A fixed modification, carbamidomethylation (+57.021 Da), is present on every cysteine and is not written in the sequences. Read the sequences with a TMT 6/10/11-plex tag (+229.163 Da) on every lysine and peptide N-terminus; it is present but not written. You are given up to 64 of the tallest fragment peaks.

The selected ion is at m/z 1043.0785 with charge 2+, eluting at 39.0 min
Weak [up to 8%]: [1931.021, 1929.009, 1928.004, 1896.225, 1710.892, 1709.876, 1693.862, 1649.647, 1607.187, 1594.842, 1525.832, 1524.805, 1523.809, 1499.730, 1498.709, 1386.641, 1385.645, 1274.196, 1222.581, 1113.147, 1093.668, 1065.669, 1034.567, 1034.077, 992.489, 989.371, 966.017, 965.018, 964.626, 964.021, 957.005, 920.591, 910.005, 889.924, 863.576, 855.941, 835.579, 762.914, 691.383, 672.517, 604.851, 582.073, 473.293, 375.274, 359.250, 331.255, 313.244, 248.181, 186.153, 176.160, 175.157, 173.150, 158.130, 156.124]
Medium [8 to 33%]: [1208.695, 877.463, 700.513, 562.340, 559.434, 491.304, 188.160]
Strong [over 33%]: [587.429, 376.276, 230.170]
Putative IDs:
* KLYTEDWEADK: 99%
Modifications: only the fixed ones
Theoretical neutral mass: 2084.1399 Da
Precursor error: +1.2 ppm
Share of listed intensity explained: 82%
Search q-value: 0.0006
Annotated peaks: tag ion 230.170 | y1 376.276 | b1 587.429 | y5 877.463 | b6 1208.695 | y3 562.340 | b2 700.513 | a1 559.434 | y2 491.304 | b6²⁺ 604.851 | b3 863.576 | b10 13C 1710.892 | y4 691.383 | b8 13C 1524.805 | a2 672.517 | a3 835.579 | b4 964.626 | p-NH3²⁺ 1034.567 | b5 1093.668 | b8 1523.809 | b10 1709.876 | y6 992.489 | y1-NH3 359.250 | y8 1222.581 | y9 1385.645 | b9 1594.842 | p-H2O²⁺ 1034.077 | a5 1065.669 | y2-H2O 473.293

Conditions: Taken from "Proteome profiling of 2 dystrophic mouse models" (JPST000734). Sample species: Mus musculus. Conditions of this sample: strain: C57BL/6 background; material: tibialis anterior muscle; health: mixed: healthy and Duchenne muscular dystrophy models; time: 80 weeks of age; multiplexed genotypes: wild type, mdx, mdx52 (3 mice each); fraction: IEF fraction 46. The sample was digested using trypsin. Instrument: Q Exactive; fragmentation: HCD.